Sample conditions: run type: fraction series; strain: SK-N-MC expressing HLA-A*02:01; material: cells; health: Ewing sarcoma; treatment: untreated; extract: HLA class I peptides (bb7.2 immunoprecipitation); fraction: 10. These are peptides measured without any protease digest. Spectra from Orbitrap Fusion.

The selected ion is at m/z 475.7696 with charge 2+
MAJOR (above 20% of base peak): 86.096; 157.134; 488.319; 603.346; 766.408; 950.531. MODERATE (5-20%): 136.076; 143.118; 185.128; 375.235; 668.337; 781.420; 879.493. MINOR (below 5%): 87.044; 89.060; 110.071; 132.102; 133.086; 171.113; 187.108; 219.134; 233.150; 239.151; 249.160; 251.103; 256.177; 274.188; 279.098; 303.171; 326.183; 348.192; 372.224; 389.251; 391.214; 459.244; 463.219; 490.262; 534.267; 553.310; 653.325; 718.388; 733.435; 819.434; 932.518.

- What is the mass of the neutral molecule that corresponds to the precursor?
  In daltons, 949.525, from (m/z − 1.00728) × 2.

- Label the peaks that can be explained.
  immonium L/I	86.10
y1	132.10
immonium Y	136.08
a2	157.13
b2	185.13
y2	233.15
internal YD-CO	251.10
internal VR	256.18
internal YD	279.10
b3	348.19
y3-NH3	372.22
y3	389.25
b4	463.22
y4	488.32
internal YDVR	534.27
y5	603.35
b6	718.39
y6	766.41
b7	819.43
y7	879.49
precursor	950.53

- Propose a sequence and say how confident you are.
  ALYDVRTI 99%